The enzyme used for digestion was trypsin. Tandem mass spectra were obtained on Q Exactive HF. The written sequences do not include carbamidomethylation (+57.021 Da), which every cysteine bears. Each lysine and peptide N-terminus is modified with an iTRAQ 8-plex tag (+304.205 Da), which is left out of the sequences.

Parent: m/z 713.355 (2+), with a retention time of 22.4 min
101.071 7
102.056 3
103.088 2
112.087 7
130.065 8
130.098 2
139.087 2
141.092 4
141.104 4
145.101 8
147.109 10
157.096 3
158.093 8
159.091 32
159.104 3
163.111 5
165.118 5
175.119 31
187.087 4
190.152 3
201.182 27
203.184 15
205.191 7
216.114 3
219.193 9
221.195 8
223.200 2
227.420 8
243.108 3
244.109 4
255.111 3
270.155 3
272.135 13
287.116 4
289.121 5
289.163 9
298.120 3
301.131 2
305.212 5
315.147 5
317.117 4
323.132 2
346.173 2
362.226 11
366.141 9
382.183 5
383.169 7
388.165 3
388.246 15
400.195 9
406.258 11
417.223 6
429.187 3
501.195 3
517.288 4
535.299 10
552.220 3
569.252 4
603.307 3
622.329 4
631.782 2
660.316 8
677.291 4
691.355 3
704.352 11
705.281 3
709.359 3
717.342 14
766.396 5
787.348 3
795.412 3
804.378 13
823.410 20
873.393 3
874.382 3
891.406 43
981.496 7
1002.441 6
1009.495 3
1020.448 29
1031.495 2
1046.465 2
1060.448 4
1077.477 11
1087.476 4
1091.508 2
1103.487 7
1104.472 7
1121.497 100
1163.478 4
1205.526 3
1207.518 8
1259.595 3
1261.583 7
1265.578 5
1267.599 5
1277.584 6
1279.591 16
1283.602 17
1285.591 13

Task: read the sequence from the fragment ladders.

The neutral mass of the precursor (m/z 713.355, 2+) is 1424.695 Da.

y series, read from the C-terminus, beginning at water plus a proton (19.018):
y1 175.119: +156.101 = R
y2 289.163: +114.044 = N
y3 417.223: +128.060 = Q
y4 603.307: +186.084 = W
y5 660.316: +57.009 = G
y6 717.342: +57.026 = G
y7 804.378: +87.036 = S
y8 891.406: +87.028 = S
y9 1020.448: +129.042 = E
Last y ion to MH+: 405.25 = T with the terminal +304.21

The b ions, taken from the N-terminus, build up from a proton (1.007):
b1 406.258: +405.251 = T with the terminal +304.21
b2 535.299: +129.041 = E
b3 622.329: +87.030 = S
b4 709.359: +87.030 = S
b5 766.396: +57.037 = G
b6 823.410: +57.014 = G
b7 1009.495: +186.085 = W
What is left from the last b ion to MH+ less water: 398.20 = a gap, left open

Answer: the peptide is TESSGGWQNR, with calculated mass 1424.695 Da.

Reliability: near certain
Peak identities: 101.071 imm(Q); 102.056 imm(E); 112.087 imm(R-NH3); 158.093 y1-NH3; 159.091 imm(W); 175.119 y1; 272.135 y2-NH3; 289.163 y2; 301.131 int. GGW; 305.212 whole tag; 400.195 y3-NH3; 406.258 b1; 417.223 y3; 429.187 int. WQN; 517.288 b2-H2O; 535.299 b2; 603.307 y4; 622.329 b3; 660.316 y5; 691.355 b4-H2O; 704.352 parent-H2O²⁺; 709.359 b4; 717.342 y6; 766.396 b5; 787.348 y7-NH3; 795.412 a6; 804.378 y7; 823.410 b6; 873.393 y8-H2O; 874.382 y8-NH3; 891.406 y8; 981.496 a7; 1002.441 y9-H2O; 1009.495 b7; 1020.448 y9